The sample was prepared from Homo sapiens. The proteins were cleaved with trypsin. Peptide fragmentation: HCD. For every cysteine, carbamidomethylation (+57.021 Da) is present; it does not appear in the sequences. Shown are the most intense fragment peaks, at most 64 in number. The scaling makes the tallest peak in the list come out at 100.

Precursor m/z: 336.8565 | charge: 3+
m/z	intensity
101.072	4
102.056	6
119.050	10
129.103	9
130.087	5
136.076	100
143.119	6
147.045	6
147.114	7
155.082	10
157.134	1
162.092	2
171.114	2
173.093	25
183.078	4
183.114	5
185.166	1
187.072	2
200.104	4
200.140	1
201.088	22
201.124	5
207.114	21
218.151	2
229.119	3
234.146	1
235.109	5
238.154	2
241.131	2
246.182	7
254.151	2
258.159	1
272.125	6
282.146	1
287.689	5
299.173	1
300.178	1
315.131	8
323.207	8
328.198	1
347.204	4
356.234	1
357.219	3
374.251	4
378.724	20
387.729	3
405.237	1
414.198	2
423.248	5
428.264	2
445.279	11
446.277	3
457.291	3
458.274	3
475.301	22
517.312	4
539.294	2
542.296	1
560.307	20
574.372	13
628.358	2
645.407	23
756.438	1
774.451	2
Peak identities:
102.056 → imm. E
129.103 → y1-H2O
130.087 → y1-NH3
136.076 → imm. Y
143.119 → int(AV-CO)
147.114 → y1
171.114 → int(AV)
173.093 → int(AE-CO)
183.078 → int(AE-H2O)
200.140 → y2-H2O
201.088 → int(AE)
201.124 → y2-NH3
207.114 → a2
218.151 → y2
235.109 → b2
238.154 → y4²⁺
258.159 → int(TR)
272.125 → int(AEA)
287.689 → y5²⁺
323.207 → y6²⁺
374.251 → y3
378.724 → y7-H2O²⁺
387.729 → y7²⁺
423.248 → y8²⁺
428.264 → int(AVTR)
457.291 → y4-H2O
458.274 → y4-NH3
475.301 → y4
574.372 → y5
645.407 → y6
756.438 → y7-H2O
774.451 → y7
Peptide call: YAEAVTRAK
Confidence: 0.99
Modifications: none
Precursor error: +7.6 ppm
Bonds covered: 8 of 8
Organism: Homo sapiens
Measured neutral mass: 1007.548 Da
Residues whose order the peaks leave open: none